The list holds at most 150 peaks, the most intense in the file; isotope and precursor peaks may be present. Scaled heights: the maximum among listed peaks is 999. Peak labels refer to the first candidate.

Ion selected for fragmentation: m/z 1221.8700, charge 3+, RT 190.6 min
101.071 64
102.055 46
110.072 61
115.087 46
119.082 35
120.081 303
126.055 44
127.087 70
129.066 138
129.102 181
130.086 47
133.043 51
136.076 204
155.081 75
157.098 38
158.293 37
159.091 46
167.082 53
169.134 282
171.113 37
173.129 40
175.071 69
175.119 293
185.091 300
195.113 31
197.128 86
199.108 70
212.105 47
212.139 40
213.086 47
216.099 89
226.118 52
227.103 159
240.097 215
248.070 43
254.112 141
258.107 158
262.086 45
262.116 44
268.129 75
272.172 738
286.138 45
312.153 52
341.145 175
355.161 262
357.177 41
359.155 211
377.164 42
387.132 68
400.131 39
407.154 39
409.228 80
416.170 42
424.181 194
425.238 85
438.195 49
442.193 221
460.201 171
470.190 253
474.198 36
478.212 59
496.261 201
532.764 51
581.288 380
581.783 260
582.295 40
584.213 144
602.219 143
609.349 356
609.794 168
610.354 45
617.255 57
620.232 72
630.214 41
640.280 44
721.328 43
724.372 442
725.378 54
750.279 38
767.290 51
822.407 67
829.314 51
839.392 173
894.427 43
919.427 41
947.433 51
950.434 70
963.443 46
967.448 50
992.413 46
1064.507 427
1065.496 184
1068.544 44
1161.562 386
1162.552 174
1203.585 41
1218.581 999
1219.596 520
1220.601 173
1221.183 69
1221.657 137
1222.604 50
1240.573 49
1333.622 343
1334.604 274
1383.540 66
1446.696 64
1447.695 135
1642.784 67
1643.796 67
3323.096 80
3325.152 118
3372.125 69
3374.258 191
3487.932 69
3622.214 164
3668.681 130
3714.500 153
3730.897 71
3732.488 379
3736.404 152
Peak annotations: y1 = 175.119 | y2 = 272.172 | y3 = 409.228 | y4 = 496.261 | y5 = 609.349 | y6 = 724.372 | y7 = 839.392 | y8 = 967.448 | y9 = 1064.507 | y9²⁺ = 532.764 | y10 = 1161.562 | y10²⁺ = 581.288 | y11 = 1218.581 | y11²⁺ = 609.794 | y12 = 1333.622 | y13 = 1446.696 | y15 = 1642.784 | b2 = 175.071 | b4 = 377.164 | b5 = 478.212 | b9 = 992.413 | y8-NH3 = 950.434 | y19-H2O²⁺ = 1065.496 | b3-H2O = 258.107 | b4-H2O = 359.155 | b5-H2O = 460.201 | b6-H2O = 620.232 | b12-H2O = 1383.540 | internal GP-CO = 127.087 | internal GP = 155.081 | internal PV-CO = 169.134 | internal DP-CO = 185.091 | internal PP = 195.113 | internal PV = 197.128 | internal PE-CO = 199.108 | internal DP = 213.086 | internal PQ = 226.118 | internal PE = 227.103 | internal TC(+57.02) = 262.086 | internal NF = 262.116 | internal LDG = 286.138 | internal DPV = 312.153 | internal PQD = 341.145 | internal PEQ = 355.161 | internal C(+57.02)PE = 387.132 | internal DPVL = 425.238 | internal PPQD = 438.195 | internal PEQD = 470.190 | internal PEQDF = 617.255 | imm. Q = 101.071 | imm. E = 102.055 | imm. H = 110.072 | imm. F = 120.081 | imm. C(cam) = 133.043 | y5+i = 610.354 | y6+i = 725.378 | y13+i = 1447.695 | y15+i = 1643.796
Suggested sequence: SSTTTC(+57.02)PEQDFFGGNFEDPVLDGPPQDDLSHPR as its M+1 isotope [likely]; or SSTTTC(+57.02)PEQDFFGGN(+0.98)FEDPVLDGPPQDDLSHPR [unlikely]
The 1 Da shift has two readings: isotope or deamidation.
Source protein: Rho GTPase-activating protein 24 (ARHGAP24, Q8N264)

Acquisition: Origin (species): Homo sapiens. Conditions of this sample: strain: HUVEC (primary human umbilical vein endothelial cells); material: endothelial cells; treatment: interleukin 1-beta; extract: nuclear protein fraction; method: label-free DDA, Q Exactive. Digested with trypsin. Dissociation method: HCD.